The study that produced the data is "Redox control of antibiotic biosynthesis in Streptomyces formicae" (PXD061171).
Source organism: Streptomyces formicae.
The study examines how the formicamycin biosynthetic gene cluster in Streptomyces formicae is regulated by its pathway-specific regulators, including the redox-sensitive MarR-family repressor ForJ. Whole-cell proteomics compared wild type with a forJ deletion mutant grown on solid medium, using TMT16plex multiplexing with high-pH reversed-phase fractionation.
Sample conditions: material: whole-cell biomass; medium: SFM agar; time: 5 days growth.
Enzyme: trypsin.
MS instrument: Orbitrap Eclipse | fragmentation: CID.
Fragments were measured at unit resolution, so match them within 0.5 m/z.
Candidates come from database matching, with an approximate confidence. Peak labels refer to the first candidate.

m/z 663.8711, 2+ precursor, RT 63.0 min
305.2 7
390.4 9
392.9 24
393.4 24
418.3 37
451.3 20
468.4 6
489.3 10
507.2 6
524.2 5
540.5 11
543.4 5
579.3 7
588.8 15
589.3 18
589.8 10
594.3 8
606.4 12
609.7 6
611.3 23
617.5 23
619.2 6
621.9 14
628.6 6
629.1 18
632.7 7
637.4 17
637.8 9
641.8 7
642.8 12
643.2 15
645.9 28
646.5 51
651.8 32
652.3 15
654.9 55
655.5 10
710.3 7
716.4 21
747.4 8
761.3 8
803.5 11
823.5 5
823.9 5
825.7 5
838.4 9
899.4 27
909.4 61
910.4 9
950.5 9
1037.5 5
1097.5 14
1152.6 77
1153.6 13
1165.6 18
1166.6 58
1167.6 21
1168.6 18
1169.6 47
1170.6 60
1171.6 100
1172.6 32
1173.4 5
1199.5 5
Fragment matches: a1 (390.4) | b1 (418.3) | b2 (489.3) | y4-17 (507.2) | y4 (524.2) | a3 (589.3) | y5-17 (594.3) | y5 (611.3) | b3 (617.5) | p-18^2 (654.9) | y6 (710.3) | b4 (716.4) | b5 (803.5) | y7 (838.4) | y8 (909.4) | y8+i (910.4) | b6 (950.5) | b7 (1037.5) | b8 (1152.6) | b8+i (1153.6)
Leading candidate: [+304.2071]-IAQVSFSDR (0.99)
Formula: C52[13C]7H96N14[15N]2O18
Monoisotopic mass: 1325.7264 Da
Precursor mass error: +0.9 ppm
Matched intensity: 34%
Backbone bonds with an ion: 8 of 8
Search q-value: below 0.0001
Source protein: OmpR/PhoB-type domain-containing protein (KY5_3514, A0A291QA76)
Position in protein: 908-916
Measured neutral mass: 1325.728 Da
Residues the ladder does not order: none